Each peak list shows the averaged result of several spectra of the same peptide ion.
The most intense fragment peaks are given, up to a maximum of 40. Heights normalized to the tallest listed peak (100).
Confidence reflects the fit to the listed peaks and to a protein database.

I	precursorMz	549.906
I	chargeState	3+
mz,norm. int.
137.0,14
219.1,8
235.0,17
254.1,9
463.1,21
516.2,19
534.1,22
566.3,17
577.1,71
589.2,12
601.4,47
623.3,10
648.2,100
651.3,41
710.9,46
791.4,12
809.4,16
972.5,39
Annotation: b2-H2O (235.0), b5-H2O (534.1), y5 (577.1), a6 (623.3), y6 (648.2), b6 or b11++ (651.3)
Plausible peptides:
1. DHTPTVWYADN[Deamidated]GDR - 0.60

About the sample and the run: The biological source of the sample is Zea mays. Fragmented using HCD. Expect fragment mass errors of up to 0.5 m/z.